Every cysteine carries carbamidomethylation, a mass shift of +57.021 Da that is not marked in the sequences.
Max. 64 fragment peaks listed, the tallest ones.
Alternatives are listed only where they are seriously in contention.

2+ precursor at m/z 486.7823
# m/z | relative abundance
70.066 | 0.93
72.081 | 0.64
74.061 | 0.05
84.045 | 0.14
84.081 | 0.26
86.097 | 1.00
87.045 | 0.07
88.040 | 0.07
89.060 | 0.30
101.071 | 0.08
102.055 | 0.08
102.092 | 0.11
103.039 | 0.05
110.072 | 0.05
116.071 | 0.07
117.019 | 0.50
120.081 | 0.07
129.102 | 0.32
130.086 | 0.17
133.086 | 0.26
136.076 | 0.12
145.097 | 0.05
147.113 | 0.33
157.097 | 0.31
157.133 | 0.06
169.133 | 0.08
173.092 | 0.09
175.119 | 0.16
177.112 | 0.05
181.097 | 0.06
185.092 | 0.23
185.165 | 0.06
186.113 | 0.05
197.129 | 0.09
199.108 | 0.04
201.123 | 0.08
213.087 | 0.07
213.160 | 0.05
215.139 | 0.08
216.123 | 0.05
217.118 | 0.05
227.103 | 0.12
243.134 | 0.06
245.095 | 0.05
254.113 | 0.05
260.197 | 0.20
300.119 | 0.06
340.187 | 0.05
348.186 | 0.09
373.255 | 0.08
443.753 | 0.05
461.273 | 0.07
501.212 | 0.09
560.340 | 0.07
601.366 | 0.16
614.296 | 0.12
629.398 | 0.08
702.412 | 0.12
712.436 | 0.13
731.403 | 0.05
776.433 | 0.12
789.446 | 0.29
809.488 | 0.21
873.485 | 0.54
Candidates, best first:
1. VPM(+15.99)QQLLK [0.98]
Modified residues: oxidation on M3 | Error: +2.7 ppm | Cleavages seen: 5 of 7 | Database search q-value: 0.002
Ion assignments:
147.11,y1
260.20,y2
629.40,y5
776.43,y6
873.49,y7
197.13,b2
129.10,y1-H2O
130.09,y1-NH3
712.44,y6-CH4SO
809.49,y7-CH4SO
169.13,a2
245.10,internal PM(+15.99)
501.21,internal PM(+15.99)QQ
614.30,internal PM(+15.99)QQL
70.07,imm P
72.08,imm V
84.05,imm Q-NH3
84.08,imm K-NH3
86.10,imm L/I
101.07,imm Q

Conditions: Digestion was done with trypsin. Spectra from Q Exactive. Multiply charged fragments may be listed at their singly charged m/z, since the data were charge-deconvoluted.